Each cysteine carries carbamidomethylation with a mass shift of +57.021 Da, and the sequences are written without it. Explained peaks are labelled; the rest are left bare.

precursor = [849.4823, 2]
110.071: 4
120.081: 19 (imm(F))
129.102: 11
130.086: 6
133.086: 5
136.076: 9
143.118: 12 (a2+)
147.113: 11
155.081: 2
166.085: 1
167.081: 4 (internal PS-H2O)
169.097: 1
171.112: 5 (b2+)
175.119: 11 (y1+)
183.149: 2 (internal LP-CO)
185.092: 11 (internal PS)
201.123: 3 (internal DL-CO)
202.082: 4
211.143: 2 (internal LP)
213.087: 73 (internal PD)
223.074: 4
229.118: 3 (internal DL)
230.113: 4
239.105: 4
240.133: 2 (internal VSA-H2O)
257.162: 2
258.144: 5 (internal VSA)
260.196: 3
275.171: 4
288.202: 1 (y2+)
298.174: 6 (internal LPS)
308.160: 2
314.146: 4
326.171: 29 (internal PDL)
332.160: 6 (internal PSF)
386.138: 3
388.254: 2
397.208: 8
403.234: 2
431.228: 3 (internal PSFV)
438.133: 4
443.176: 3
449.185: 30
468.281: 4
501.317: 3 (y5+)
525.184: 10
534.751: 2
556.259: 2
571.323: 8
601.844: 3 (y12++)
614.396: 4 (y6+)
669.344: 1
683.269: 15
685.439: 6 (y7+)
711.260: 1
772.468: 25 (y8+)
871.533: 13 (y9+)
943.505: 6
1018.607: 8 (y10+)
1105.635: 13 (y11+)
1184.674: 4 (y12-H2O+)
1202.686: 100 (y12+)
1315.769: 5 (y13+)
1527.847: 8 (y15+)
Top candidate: AVPDLPSFVSALAAALR (almost certain, 99%)
Modified residues: none; Chemical formula: C78H128N20O22; Calculated mass: 1696.9512 Da; Share of listed intensity explained: 68%; Cleavages seen: 12 of 16; Residues the ladder does not order: A1-V2, P3-D4

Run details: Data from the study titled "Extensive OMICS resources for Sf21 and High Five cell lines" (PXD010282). The study's record names Spodoptera frugiperda and Trichoplusia ni. Recorded for this sample: strain: Sf21; material: cells; extract: tryptic peptides, high pH reversed-phase prefractionated; method: MaxQuant Andromeda peak list, HCD FTMS. Digest: trypsin. Charge deconvolution was applied to those fragments whose charge was readable.